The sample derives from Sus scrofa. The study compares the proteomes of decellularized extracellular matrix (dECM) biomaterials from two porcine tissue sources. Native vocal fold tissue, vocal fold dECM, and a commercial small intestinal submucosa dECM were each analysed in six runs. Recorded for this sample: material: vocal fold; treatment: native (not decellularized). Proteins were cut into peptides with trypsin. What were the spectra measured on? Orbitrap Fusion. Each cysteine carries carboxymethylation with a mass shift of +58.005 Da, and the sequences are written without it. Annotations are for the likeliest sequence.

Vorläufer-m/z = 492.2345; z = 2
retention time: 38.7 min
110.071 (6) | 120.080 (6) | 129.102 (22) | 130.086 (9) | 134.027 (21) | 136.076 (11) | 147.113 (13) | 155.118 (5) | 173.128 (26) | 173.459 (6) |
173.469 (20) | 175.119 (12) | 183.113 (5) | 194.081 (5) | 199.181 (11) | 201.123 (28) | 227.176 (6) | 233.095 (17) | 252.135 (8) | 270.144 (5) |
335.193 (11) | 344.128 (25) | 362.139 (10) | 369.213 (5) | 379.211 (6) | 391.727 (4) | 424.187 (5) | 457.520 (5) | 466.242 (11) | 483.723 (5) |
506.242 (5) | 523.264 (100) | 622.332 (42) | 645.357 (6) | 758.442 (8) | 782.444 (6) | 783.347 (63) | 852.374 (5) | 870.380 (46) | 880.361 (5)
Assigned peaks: y1 +R at 175.119, y3 +GF at 379.211, y4 +S at 466.242, y5 +G at 523.264, y6 +V at 622.332, y7 +C at 783.347, y8 +S at 870.380, b2 +LS at 201.123, b3 +C at 362.139, y5-NH3 at 506.242, y8-H2O at 852.374, b2-H2O at 183.113, b3-H2O at 344.128, a2 at 173.128, p-NH3++ at 483.723, imm(F) at 120.080
Peptide: LSCVGSGFR 0.99
Elemental formula: C41H66N12O14S
Mass error: +0.2 ppm
Cleavages seen: 7 of 8
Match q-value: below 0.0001
Protein's organism: Sus scrofa
Order not fixed by the main ion series: G7-F8